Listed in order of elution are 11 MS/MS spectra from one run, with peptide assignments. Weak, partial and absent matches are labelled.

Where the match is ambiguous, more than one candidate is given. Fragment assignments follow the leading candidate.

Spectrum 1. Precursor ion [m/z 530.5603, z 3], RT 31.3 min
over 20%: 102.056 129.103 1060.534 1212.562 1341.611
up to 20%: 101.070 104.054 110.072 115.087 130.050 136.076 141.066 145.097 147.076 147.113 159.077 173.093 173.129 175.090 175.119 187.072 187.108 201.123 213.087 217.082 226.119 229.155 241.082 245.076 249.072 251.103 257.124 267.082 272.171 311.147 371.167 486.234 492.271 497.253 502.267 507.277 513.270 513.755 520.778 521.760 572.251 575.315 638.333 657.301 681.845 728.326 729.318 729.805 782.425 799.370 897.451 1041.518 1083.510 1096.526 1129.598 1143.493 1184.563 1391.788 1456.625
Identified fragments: y2 (249.072), b6 (782.425), b7 (897.451), b8^2 (513.755), b9 (1083.510), b10 (1212.562), b11 (1341.611), b12 (1456.625), a10 (1184.563), Imm-E (102.056)
Suggested sequence: RKREPDDEGEEDD (secure, 99%)
Theoretical neutral mass: 1588.6601 Da
Explained intensity: 23%
Protein match: Acidic leucine-rich nuclear phosphoprotein 32 family member A (Anp32a, O35381)
Observed mass: 1588.659 Da
Order not shown by the fragments: R1-D6

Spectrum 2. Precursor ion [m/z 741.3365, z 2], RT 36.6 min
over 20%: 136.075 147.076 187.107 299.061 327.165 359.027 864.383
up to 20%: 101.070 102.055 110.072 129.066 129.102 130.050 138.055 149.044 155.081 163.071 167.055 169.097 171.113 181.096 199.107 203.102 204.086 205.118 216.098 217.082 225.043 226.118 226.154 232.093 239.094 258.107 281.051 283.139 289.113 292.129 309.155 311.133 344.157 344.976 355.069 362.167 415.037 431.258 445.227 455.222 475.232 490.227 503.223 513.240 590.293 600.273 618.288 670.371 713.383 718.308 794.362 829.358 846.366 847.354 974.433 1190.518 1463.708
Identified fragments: y1 (147.076), y3 (362.167), y8 (864.383), b2 (129.066), b3 (292.129), b5 (490.227), b6 (618.288), y1-NH3 (130.050), y2-NH3 (258.107), y3-H2O (344.157), y8-H2O (846.366), y8-NH3 (847.354), y9-H2O (974.433), b6-H2O (600.273), b12-NH3 (1190.518), a2 (101.070), a6 (590.293), QPG internal (283.139), PTQ-H2O internal (309.155), PTQ internal (327.165), PGQGY internal (503.223), Imm-Y (136.075)
Suggested sequence: GAYPTQPGQGYSQQ (probable, 90%)
Theoretical neutral mass: 1480.6583 Da
Explained intensity: 47%
Observed mass: 1480.658 Da
Order not shown by the fragments: G1-A2, P4-T5, P7-Y11, S12-Q13

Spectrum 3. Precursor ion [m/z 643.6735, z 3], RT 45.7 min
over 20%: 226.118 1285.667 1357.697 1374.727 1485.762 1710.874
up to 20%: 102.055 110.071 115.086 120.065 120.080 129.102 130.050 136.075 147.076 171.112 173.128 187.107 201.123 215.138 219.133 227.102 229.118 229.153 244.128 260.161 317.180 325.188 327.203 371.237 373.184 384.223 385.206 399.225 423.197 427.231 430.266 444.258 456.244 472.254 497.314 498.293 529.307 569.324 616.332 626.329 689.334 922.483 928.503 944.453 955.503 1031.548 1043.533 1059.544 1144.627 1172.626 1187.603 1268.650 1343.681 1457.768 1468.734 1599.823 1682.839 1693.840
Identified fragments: y1 (120.065), y2 (219.133), b9 (922.483), b10 (1059.544), b11 (1172.626), b13 (1357.697), b14 (1485.762), b16 (1710.874), y1-H2O (102.055), y2-H2O (201.123), b12-H2O (1268.650), b14-NH3 (1468.734), b16-NH3 (1693.840), a2 (115.086), a10 (1031.548), a11 (1144.627), a14 (1457.768), PQ internal (226.118), PQV internal (325.188), LNAQ internal (427.231), Imm-H (110.071)
Suggested sequence: AAGVRNPQQHLNAQPQVT (probable, 90%)
Theoretical neutral mass: 1927.9977 Da
Explained intensity: 49%
Protein match: Polyadenylate-binding protein 1 (Pabpc1, P29341)
Observed mass: 1927.999 Da
Order not shown by the fragments: A1-Q9, N12-A13, P15-Q16

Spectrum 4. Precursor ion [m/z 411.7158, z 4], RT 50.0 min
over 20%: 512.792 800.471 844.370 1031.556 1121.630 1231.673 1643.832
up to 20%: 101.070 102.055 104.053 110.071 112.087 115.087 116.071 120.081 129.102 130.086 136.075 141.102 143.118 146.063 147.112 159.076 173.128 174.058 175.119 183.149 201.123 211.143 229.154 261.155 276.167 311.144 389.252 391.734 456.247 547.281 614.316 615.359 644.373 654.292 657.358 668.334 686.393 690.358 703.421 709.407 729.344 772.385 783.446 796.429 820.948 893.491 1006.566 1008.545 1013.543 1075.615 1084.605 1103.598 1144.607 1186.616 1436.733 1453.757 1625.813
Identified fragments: y1 (175.119), y2 (276.167), y3 (389.252), y6 (703.421), y7 (800.471), y10 (1186.616), b1 (174.058), b4 (614.316), b5 (729.344), b6 (844.370), y5-NH3 (615.359), y6-NH3 (686.393), y7-NH3 (783.446), y7-H2O^2 (391.734), y12-NH3 (1453.757), a1 (146.063), parent (1643.832), Imm-Q (101.070), Imm-M (104.053), Imm-R-NH3 (112.087)
Suggested sequence: (ac)-MQRRDDPASRLTR (secure, 99%)
Theoretical neutral mass: 1642.8322 Da
Explained intensity: 48%
Protein match: KH domain-containing, RNA-binding, signal transduction-associated protein 1 (Khdrbs1, Q60749)
Observed mass: 1642.834 Da
Order not shown by the fragments: Q2-R3, A8-R10

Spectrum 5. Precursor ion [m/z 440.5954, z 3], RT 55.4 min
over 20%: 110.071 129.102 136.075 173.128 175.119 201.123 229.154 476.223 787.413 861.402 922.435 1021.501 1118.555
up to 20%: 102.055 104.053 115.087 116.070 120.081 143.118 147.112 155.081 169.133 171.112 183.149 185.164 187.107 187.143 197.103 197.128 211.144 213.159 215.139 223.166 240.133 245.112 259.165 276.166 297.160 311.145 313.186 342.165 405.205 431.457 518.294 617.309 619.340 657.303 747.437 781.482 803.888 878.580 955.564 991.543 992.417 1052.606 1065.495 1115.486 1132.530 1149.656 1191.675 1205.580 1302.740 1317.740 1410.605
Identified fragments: y1 (175.119), y2 (276.166), y3 (405.205), y4 (518.294), y5 (619.340), y6 (747.437), y10 (1191.675), Imm-E (102.055), Imm-M (104.053)
Suggested sequence: KTVMIKTIETR (probable, 90%)
Theoretical neutral mass: 1318.7643 Da
Explained intensity: 11%
Protein match: Desmin (Des, P31001)
Observed mass: 1318.764 Da
Order not shown by the fragments: T2-I5

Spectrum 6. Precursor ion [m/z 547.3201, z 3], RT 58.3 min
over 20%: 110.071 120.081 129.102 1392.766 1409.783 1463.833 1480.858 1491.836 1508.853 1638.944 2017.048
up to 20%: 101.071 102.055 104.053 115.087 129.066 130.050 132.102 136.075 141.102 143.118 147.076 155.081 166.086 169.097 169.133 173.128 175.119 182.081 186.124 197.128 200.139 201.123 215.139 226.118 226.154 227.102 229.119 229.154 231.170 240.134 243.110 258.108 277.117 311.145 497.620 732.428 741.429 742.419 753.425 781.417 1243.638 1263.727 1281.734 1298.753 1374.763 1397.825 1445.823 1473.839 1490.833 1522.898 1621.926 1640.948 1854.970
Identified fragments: y1 (132.102), y2 (231.170), b2 (169.097), b11 (1281.734), b12 (1409.783), b13 (1508.853), b11-H2O (1263.727), b12-NH3 (1392.766), b13-H2O (1490.833), b13-NH3 (1491.836), a2 (141.102), a13 (1480.858), Imm-Q (101.071), Imm-E (102.055)
Suggested sequence: APRKGKEKKEEQVI (favoured, 80%)
Observed mass: 1638.938 Da

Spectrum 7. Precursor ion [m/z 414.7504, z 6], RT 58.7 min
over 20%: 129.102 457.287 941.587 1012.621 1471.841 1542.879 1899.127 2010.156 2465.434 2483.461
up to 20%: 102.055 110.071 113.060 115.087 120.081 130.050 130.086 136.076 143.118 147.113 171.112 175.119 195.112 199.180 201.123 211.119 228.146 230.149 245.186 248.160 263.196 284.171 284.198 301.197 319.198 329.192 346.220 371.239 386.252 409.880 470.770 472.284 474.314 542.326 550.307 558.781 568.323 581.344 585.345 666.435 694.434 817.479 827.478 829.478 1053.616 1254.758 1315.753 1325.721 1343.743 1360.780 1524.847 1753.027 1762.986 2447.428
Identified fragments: y1 (147.113), y2 (248.160), y3 (319.198), y6^3 (230.149), y8 (941.587), y9 (1012.621), y12 (1254.758), y18 (1899.127), b2 (228.146), b3 (329.192), b4 (457.287), b5 (585.345), b13 (1343.743), b14 (1471.841), b15 (1542.879), y1-H2O (129.102), y1-NH3 (130.086), y5-H2O (542.326), y19-NH3 (2010.156), b2-NH3 (211.119), b5-NH3 (568.323), b5-H2O^2 (284.171), a3 (301.197), a13 (1315.753), parent (2483.461), RTK internal (386.252), PRKQLA internal (694.434)
Suggested sequence: ARTKQTARKSTGGKAPRKQLATK (secure, 99%)
Theoretical neutral mass: 2482.4568 Da
Explained intensity: 65%
Observed mass: 2482.459 Da
Order not shown by the fragments: A1-R2, T6-T11, P16-R17, K18-L20

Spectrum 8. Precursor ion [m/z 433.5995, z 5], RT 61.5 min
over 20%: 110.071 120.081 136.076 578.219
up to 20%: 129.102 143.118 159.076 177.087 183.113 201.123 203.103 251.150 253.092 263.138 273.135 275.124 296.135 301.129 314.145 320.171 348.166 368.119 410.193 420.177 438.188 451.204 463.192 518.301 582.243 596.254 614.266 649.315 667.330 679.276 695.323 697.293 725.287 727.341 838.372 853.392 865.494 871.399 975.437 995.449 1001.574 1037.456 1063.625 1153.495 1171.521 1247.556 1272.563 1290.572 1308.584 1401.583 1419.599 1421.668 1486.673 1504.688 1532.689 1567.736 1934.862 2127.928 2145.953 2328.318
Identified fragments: y2 (177.087), y3 (314.145), y4 (451.204), y5 (614.266), y6 (727.341), y8 (871.399), y10 (1171.521), y11 (1308.584), y12 (1421.668), y2-H2O (159.076), y3-H2O (296.135), y5-H2O (596.254), y8-H2O (853.392), y11-H2O (1290.572), b3-H2O (348.166), b4-H2O (463.192), b5-H2O (578.219), b6-H2O (725.287), b7-H2O (838.372), b8-H2O (975.437), b12-H2O (1419.599), b13-H2O (1532.689), a2 (201.123), LH internal (251.150), HD internal (253.092), HY-CO internal (273.135), HH internal (275.124), HY internal (301.129), HDD internal (368.119), HYH internal (438.188), Imm-H (110.071), Imm-F (120.081), Imm-Y (136.076)
Suggested sequence: EVHDDFLHYHSGIYHHTG (secure, 99%)
Theoretical neutral mass: 2162.9559 Da
Explained intensity: 67%
Protein match: Dipeptidyl peptidase 1 (Ctsc, P97821)
Observed mass: 2162.961 Da
Order not shown by the fragments: E1-F6, Y9-H10, S11-G12, T17-G18

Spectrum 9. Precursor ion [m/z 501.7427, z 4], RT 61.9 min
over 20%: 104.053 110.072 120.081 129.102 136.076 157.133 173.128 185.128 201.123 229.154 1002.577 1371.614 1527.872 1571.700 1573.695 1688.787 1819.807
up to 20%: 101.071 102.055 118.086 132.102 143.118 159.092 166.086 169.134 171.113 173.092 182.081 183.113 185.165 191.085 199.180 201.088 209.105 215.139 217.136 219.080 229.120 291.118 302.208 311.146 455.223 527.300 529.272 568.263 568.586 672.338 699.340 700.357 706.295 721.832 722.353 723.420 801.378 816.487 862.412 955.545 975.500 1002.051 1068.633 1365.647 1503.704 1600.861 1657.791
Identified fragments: y1 (118.086), y4 (455.223), y6 (699.340), y7 (862.412), y13^2 (801.378), y14 (1688.787), y15 (1819.807), b2 (185.128), y2-H2O (229.120), a2 (157.133), AE-CO internal (173.092), MS-CO internal (191.085), AE internal (201.088), MS internal (219.080), Imm-E (102.055), Imm-M (104.053), Imm-H (110.072), Imm-F (120.081), Imm-Y (136.076)
Suggested sequence: ALMSC(cam)AKHKDYPFHAEV (probable, 90%)
Theoretical neutral mass: 2002.9393 Da
Explained intensity: 45%
Protein match: Aldo-keto reductase family 1 member B1 (Akr1b1, P45376)
Observed mass: 2002.942 Da
Order not shown by the fragments: A1-L2, C5-D10, P12-F13, H14-E16

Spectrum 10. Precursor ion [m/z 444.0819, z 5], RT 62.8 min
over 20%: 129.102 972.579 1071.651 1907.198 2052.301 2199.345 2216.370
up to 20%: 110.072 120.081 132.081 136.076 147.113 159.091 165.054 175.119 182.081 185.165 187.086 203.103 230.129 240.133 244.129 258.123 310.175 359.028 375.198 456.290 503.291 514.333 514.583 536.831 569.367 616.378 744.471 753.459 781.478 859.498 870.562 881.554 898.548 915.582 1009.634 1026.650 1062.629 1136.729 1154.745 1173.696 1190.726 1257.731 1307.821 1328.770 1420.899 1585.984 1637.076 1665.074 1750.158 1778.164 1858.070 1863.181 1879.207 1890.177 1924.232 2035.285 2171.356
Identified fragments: y1 (182.081), y2 (310.175), y9 (1062.629), y10 (1190.726), b8 (898.548), b9 (1026.650), b10 (1154.745), b15 (1665.074), b16 (1778.164), b17 (1907.198), b18 (2035.285), y10-NH3 (1173.696), b7-H2O (781.478), b9-NH3 (1009.634), b10-H2O (1136.729), b10-NH3^2 (569.367), b17-NH3 (1890.177), a8 (870.562), a15 (1637.076), a16 (1750.158), a17 (1879.207), parent (2216.370), Imm-Y (136.076)
Suggested sequence: GRVRTKTVKKAARVIIEKY (probable, 90%)
Theoretical neutral mass: 2215.3641 Da
Explained intensity: 47%
Protein match: Small ribosomal subunit protein eS17 (Rps17, P63276)
Observed mass: 2215.373 Da
Order not shown by the fragments: G1-V8, A11-I15

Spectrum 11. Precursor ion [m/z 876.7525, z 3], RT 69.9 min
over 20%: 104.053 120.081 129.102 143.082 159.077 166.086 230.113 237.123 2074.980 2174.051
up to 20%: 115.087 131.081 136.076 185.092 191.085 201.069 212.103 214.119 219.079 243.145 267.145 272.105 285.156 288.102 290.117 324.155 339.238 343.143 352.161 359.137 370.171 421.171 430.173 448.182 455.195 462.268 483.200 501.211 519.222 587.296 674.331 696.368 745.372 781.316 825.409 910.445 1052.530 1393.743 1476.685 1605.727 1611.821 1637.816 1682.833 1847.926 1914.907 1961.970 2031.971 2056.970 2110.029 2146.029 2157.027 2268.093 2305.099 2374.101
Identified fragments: y1 (166.086), y2 (237.123), y3 (324.155), y4 (455.195), y8 (910.445), y16 (1847.926), y18 (2110.029), y20 (2268.093), b2 (143.082), b3 (230.113), b5 (448.182), b6 (519.222), b8 (781.316), b14 (1476.685), b15 (1605.727), b19 (2074.980), b20 (2174.051), b21 (2305.099), b3-H2O (212.103), b4-H2O (343.143), b5-H2O (430.173), b6-H2O (501.211), b19-H2O (2056.970), b20-NH3 (2157.027), b22-H2O (2374.101), a2 (115.087), AS-CO internal (131.081), AS internal (159.077), SM-CO internal (191.085), SM-H2O internal (201.069), NV internal (214.119), SM internal (219.079), KN internal (243.145), ASM-H2O internal (272.105), ASM internal (290.117), PLK internal (339.238), SAFD internal (421.171), PLKNQD internal (696.368), Imm-M (104.053), Imm-F (120.081)
Suggested sequence: AASMSAFDPLKNQDEINKNVMSAF (secure, 99%)
Theoretical neutral mass: 2627.2360 Da
Explained intensity: 77%
Protein match: TFG protein (Tfg, Q9Z1A1)
Observed mass: 2627.236 Da
Order not shown by the fragments: F7-D8, P9-D14, N17-N19

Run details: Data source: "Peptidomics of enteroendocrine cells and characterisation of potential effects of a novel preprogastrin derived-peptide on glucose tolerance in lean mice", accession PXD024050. Taxon: Mus musculus. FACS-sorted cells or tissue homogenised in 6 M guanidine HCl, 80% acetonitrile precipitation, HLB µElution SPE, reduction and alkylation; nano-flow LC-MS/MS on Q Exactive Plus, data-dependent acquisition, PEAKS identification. No protease digestion was performed before the peptides were measured.